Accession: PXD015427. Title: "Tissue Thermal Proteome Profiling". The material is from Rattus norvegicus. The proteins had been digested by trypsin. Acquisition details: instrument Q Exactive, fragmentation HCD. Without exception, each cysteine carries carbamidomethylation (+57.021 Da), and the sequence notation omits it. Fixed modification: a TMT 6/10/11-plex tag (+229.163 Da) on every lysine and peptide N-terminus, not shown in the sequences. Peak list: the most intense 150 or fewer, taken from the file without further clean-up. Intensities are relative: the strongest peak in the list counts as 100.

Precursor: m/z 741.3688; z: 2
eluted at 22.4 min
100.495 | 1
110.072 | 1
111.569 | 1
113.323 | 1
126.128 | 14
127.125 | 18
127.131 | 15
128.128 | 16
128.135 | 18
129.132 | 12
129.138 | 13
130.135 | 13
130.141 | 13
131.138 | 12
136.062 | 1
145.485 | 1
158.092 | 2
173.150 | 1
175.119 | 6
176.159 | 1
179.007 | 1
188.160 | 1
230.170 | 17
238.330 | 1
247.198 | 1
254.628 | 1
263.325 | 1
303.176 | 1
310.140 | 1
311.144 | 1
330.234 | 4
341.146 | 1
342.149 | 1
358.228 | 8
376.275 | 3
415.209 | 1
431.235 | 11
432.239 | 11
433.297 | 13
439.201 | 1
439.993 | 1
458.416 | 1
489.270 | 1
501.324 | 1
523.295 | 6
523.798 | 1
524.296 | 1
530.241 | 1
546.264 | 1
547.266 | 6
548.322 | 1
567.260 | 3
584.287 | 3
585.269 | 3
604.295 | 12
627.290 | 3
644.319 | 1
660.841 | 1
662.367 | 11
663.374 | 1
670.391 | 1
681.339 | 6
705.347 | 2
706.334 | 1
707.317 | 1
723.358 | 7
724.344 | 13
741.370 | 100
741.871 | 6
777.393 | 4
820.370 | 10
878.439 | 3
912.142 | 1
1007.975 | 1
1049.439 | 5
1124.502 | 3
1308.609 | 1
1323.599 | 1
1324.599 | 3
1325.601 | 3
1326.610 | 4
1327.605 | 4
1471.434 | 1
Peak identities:
y1 376.275
y2 433.297
y3 548.322
y4 662.367
y5 777.393
y6 878.439
y8 1124.502
b1 358.228
b2 489.270
b3 604.295
b4 705.347
b5 820.370
b7 1049.439
a1 330.234
precursor^2 741.370
whole tag 230.170
tag reporter 126.128
tag reporter 127.125
tag reporter 127.131
tag reporter 128.128
tag reporter 128.135
tag reporter 129.132
tag reporter 129.138
tag reporter 130.135
tag reporter 130.141
tag reporter 131.138
y4+i 663.374
precursor^2+i 741.871
Proposed peptides:
- QMDTN[+0.9840]NDGK [firm, 99%]
Modifications: deamidation on N5
Theoretical neutral mass: 1480.7234 Da
Bonds covered: 8 of 8
Observed mass: 1480.723 Da